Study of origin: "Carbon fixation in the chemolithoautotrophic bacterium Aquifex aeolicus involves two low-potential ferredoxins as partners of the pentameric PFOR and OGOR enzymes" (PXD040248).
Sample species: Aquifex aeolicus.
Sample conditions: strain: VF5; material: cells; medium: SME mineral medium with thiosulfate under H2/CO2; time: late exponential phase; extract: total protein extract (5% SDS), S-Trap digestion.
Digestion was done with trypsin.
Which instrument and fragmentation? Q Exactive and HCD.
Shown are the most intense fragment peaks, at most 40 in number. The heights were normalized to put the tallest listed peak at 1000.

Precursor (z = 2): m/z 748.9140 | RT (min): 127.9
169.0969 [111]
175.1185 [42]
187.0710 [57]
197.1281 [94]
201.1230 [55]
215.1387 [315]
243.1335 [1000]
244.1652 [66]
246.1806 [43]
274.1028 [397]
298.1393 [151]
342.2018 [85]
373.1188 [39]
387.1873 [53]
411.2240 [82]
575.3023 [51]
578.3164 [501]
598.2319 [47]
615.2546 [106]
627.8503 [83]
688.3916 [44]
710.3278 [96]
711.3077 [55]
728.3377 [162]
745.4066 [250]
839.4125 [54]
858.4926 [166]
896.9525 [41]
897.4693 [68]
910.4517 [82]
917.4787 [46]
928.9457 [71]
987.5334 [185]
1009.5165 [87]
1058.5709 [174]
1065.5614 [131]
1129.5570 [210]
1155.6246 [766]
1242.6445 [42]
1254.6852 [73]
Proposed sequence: LEVPAELGLEEAVK - 99%
Chemical formula: C67H113N15O23
Monoisotopic mass: 1495.8134 Da
Precursor mass error: +0.0 ppm
Cleavages seen: 9 of 13
Protein match: NurA domain-containing protein (aq_977, O67105)
Location: 263-276
Organism: Aquifex aeolicus
Neutral mass: 1495.813 Da
Order not shown by the fragments: L1-E2, E10-A12, V13-K14
Ions assigned: {"246.18": "y2", "575.30": "y5", "688.39": "y6", "745.41": "y7", "858.49": "y8", "987.53": "y9", "1058.57": "y10", "1155.62": "y11", "578.32": "y11²⁺", "1254.69": "y12", "627.85": "y12²⁺", "243.13": "b2", "342.20": "b3", "215.14": "a2", "169.10": "internal PA", "197.13": "internal VP", "298.14": "internal PAE", "411.22": "internal PAEL"}
Likely interfering peptide: SGELPDC[Carbamidomethyl]NKLPDTYFM[Oxidation]LVK [z=3] - b3 274.10, b4 387.19, y7 917.48, y9 1129.56, y10 1242.64